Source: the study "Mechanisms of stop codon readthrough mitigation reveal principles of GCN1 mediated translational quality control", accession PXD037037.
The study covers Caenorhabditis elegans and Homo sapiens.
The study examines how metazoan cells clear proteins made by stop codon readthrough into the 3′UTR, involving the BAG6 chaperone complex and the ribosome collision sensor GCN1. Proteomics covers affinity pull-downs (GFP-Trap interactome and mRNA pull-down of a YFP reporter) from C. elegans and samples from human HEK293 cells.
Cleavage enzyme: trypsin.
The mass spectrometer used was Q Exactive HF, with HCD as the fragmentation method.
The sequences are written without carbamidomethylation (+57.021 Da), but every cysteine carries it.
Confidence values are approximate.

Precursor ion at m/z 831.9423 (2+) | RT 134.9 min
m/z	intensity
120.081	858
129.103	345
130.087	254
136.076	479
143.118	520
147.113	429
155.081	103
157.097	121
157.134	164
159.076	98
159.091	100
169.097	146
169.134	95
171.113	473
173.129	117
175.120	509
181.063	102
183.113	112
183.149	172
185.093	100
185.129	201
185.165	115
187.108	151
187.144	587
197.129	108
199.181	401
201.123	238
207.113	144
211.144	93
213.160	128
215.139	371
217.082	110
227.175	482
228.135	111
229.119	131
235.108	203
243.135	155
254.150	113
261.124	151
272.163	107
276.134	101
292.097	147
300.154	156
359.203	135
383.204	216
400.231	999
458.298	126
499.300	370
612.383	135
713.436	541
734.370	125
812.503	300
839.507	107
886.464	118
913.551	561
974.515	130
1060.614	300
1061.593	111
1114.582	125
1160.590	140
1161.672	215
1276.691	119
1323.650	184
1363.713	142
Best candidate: GLESDTFTVTIVPGAR (99%)
PTMs: none
Theoretical neutral mass: 1661.8625 Da
Order taken from the database: G1-L2, P13-A15
Assigned peaks: {"y4": 400.23, "imm(F)": 120.08, "TI-CO internal": 187.14, "y9": 913.55, "y7": 713.44, "a2": 143.12, "y1": 175.12, "b2": 171.11, "TI internal": 215.14, "y5": 499.30, "y8": 812.50, "y10": 1060.61, "TV internal": 201.12, "y4-NH3": 383.20, "y11": 1161.67, "b3": 300.15, "LE internal": 243.14, "y13": 1363.71, "y6": 612.38, "IV internal": 213.16, "y12": 1276.69, "TV-CO internal": 173.13, "IV-CO internal": 185.17, "VPG internal": 254.15, "TV-H2O internal": 183.11, "ES internal": 217.08, "VP internal": 197.13, "a3": 272.16, "PG internal": 155.08, "VP-CO internal": 169.13}